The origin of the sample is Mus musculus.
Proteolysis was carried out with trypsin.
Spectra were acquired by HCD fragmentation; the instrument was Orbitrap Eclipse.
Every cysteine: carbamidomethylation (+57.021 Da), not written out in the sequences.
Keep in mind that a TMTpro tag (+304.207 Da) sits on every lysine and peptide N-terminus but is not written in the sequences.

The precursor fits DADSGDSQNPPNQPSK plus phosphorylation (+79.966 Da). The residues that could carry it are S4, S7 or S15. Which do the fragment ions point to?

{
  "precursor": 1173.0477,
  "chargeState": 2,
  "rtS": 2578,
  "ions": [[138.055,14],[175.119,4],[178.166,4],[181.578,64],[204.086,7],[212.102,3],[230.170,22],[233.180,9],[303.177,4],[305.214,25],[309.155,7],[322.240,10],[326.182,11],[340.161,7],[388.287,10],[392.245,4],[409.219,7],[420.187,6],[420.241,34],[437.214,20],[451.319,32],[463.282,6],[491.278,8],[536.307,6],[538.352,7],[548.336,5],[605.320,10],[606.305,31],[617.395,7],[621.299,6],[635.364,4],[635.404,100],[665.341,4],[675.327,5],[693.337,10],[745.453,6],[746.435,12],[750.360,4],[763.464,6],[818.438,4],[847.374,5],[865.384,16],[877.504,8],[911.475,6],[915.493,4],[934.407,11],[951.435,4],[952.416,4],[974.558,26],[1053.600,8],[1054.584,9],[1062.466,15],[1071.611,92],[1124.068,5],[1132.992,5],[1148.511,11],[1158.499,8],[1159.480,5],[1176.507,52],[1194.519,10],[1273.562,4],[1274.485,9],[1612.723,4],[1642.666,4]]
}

Agreement with b_4 at 693.337, b_5 at 750.360 and b_6 at 865.384 is found for S7 but not for S4. The fragment evidence, y_3 at 635.404, y_6 at 974.558 and y_7 at 1071.611, agrees with S7 but not with S15. The site is S7, and the peptide is written DADSGDS[Phospho]QNPPNQPSK.

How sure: secure
Annotated peaks:
212.102	NP internal
305.214	intact tag
309.155	NPP internal
340.161	QNP internal
392.245	a_1
420.241	b_1
437.214	QNPP internal
451.319	y_1
463.282	a_2
491.278	b_2
538.352	y_2
606.305	b_3
617.395	y_3-H2O
621.299	PPNQPS internal
635.404	y_3
665.341	a_4
675.327	b_4-H2O
693.337	b_4
745.453	y_4-H2O
746.435	y_4-NH3
750.360	b_5
763.464	y_4
847.374	b_6-H2O
865.384	b_6
877.504	y_5
934.407	b_7-H3PO4
974.558	y_6
1053.600	y_7-H2O
1054.584	y_7-NH3
1062.466	b_8-H3PO4
1071.611	y_7
1124.068	prec-H3PO4²⁺
1176.507	b_9-H3PO4
1273.562	b_10-H3PO4
1274.485	b_9
1612.723	b_13-H3PO4